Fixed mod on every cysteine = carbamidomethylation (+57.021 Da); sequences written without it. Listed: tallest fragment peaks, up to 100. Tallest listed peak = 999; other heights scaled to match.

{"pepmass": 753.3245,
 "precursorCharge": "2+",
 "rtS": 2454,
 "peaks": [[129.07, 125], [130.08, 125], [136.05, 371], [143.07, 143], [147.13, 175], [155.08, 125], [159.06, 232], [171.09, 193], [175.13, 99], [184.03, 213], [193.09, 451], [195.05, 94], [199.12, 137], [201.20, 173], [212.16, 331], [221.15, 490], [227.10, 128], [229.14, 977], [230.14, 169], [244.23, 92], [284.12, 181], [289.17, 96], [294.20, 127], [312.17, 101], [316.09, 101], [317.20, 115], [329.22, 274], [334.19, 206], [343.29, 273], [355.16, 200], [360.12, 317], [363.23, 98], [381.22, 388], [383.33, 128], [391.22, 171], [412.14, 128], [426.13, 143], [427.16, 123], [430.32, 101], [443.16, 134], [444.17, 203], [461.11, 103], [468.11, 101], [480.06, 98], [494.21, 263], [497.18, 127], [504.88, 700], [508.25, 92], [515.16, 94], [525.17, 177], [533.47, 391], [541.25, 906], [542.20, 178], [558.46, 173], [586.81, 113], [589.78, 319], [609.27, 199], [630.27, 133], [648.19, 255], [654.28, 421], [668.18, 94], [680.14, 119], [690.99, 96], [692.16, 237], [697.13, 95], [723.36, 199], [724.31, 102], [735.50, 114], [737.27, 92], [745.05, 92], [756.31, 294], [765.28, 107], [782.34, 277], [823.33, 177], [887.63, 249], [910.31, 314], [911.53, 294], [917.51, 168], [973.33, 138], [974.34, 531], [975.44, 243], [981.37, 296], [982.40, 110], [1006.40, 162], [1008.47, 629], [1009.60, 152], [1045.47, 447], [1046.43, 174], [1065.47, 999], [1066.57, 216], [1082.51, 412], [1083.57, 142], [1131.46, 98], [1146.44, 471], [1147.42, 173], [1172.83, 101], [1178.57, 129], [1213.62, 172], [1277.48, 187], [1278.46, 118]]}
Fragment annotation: 229.14 [b2]; 974.34 [y8]; 1146.44 [y10]; 1045.47 [y9]; 381.22 [y3]; 212.16 [b2-NH3]; 360.12 [b3]; 756.31 [y6]; 494.21 [y4]; 975.44 [y8+i]; 444.17 [b4-NH3 or y7^2]; 609.27 [y5]; 1277.48 [y11]; 147.13 [y1]; 1046.43 [y9+i]; 1147.42 [y10+i]; 201.20 [a2]; 443.16 [b4-H2O]; 294.20 [y2]; 130.08 [y1-NH3]; 129.07 [y1-H2O]; 1278.46 [y11+i]; 461.11 [b4]; 515.16 [b5-NH3]
Sequence: NNMTASMFDLSM(+15.99)K - almost certain, 99%
Mods: oxidation on M12
Formula: C61H100N16O22S3
Mass error: -1.0 ppm
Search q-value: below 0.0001

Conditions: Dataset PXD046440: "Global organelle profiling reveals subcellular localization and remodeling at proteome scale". Species listed for the study: Homo sapiens and Human coronavirus OC43. Experimental condition: strain: HEK293; material: cells. The enzyme used for digestion was trypsin. Spectra were recorded on Orbitrap Fusion Lumos using HCD fragmentation. Fragment masses are of low resolution, good to about 0.5 m/z.